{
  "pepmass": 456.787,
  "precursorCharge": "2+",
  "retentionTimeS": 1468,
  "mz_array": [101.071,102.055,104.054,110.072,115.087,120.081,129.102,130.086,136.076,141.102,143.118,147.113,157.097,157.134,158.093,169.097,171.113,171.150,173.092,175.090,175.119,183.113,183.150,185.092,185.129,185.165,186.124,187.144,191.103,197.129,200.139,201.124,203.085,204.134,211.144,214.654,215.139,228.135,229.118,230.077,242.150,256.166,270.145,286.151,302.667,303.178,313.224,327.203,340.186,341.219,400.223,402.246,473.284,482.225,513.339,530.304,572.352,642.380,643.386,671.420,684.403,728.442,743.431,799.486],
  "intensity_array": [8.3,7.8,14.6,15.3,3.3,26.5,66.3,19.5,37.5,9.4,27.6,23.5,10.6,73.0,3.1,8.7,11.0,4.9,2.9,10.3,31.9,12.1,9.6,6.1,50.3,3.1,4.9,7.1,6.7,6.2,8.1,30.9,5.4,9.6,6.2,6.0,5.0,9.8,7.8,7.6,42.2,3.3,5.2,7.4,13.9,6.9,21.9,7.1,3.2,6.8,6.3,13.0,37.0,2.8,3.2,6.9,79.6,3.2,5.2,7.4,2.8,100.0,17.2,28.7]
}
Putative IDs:
#1 LAGVVAVQR	50%
#2 IAGVVAVQR	50%
Neutral mass: 911.559 Da
Peak labels under the best match:
m/z 101.071: Q immonium
m/z 129.102: int GV-CO
m/z 143.118: int VA-CO
m/z 157.097: int GV
m/z 157.134: a2+
m/z 158.093: y1-NH3+
m/z 171.113: int VA
m/z 175.119: y1+
m/z 185.129: b2+
m/z 200.139: int VQ-CO
m/z 228.135: int VQ
m/z 242.150: b3+
m/z 256.166: int GVV
m/z 286.151: y2-NH3+
m/z 303.178: y2+
m/z 313.224: a4+
m/z 327.203: int AGVV
m/z 341.219: b4+
m/z 402.246: y3+
m/z 473.284: y4+
m/z 572.352: y5+
m/z 671.420: y6+
m/z 728.442: y7+
m/z 799.486: y8+

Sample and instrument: Sample details: organism: mouse gut metagenome; material: faeces. The protease used was trypsin. Measured on Q Exactive HF (HCD).